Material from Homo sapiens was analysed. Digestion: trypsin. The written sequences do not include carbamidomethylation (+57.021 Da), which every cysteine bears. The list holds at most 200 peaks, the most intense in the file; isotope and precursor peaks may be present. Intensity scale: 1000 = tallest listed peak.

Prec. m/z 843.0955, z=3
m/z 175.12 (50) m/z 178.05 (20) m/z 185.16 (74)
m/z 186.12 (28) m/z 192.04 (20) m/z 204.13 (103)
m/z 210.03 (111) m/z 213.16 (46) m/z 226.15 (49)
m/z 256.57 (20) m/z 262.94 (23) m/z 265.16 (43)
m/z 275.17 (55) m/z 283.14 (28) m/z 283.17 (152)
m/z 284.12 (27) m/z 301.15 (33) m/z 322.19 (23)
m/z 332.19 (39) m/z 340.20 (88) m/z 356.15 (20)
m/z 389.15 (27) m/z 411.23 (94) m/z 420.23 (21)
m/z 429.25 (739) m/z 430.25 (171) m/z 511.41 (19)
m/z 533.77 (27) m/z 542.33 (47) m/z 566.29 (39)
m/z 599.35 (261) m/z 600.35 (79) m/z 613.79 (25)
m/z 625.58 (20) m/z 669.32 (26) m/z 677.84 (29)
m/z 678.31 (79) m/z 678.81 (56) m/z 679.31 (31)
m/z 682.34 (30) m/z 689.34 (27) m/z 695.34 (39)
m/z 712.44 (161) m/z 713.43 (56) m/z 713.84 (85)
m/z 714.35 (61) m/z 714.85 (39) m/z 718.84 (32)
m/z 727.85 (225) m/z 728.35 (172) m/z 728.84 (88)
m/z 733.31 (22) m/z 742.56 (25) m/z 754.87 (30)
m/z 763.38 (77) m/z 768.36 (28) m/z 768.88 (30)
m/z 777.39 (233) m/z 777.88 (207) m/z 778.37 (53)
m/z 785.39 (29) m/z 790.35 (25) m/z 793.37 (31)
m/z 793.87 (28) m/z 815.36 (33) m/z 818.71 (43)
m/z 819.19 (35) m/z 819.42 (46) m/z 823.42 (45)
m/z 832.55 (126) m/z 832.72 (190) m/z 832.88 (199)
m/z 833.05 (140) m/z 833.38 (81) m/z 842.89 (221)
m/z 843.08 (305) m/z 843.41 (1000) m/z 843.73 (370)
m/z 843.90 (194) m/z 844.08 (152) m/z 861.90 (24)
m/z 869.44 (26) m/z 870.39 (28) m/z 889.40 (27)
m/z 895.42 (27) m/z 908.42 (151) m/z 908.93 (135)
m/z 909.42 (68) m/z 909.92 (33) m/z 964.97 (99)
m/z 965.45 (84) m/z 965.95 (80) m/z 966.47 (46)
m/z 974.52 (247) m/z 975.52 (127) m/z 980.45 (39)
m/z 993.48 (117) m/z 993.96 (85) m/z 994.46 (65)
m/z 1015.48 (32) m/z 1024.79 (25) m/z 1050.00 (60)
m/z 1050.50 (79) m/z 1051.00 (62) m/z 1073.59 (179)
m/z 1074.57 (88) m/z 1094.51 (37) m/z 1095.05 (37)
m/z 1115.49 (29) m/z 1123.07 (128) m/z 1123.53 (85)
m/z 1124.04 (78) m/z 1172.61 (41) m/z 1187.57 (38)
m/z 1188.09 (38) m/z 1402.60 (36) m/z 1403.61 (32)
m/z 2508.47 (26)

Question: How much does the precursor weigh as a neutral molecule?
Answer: The value is 2526.265 Da, the product of (m/z − 1.00728) and 3.

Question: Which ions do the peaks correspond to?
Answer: {"204.13": "y2 +GK", "275.17": "y3 +A", "332.19": "y4 +G", "429.25": "y5 +P", "542.33": "y6 +L", "599.35": "y7 +G", "712.44": "y8 +I", "974.52": "y10 +MM", "1073.59": "y11 +V", "1123.07": "y21^2", "283.17": "b3 +GPK", "340.20": "b4 +G", "566.29": "b6 +PE", "695.34": "b7 +E", "823.42": "b8 +K", "533.77": "b10^2 +KD", "613.79": "b11^2 +C", "678.31": "b12^2 +E", "727.85": "b13^2 +V", "777.39": "b14^2 +V", "908.42": "b16^2 +MM", "964.97": "b17^2 +I", "993.48": "b18^2 +G", "1050.00": "b19^2 +L", "186.12": "y2-H2O", "265.16": "b3-H2O", "322.19": "b4-H2O", "420.23": "b5-NH3", "669.32": "b12-H2O^2", "718.84": "b13-H2O^2", "768.88": "b14-NH3^2", "226.15": "PK internal", "283.14": "PGAG internal", "284.12": "GPE internal", "389.15": "CEV internal", "430.25": "y5+i", "678.81": "b12^2+i", "679.31": "b12^2+2i", "728.35": "b13^2+i", "777.88": "b14^2+i", "908.93": "b16^2+i", "975.52": "y10+i", "1050.50": "b19^2+i", "1051.00": "b19^2+2i"}

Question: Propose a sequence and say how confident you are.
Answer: GPKGPEEKKDCEVVMMIGLPGAGK
Confidence: 99%
Not ruled out: -

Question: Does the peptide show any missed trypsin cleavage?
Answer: 3, located after K3, K8 and K9.

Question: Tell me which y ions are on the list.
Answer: y2, y3, y4, y5, y6, y7, y8, y10, y11 and y21.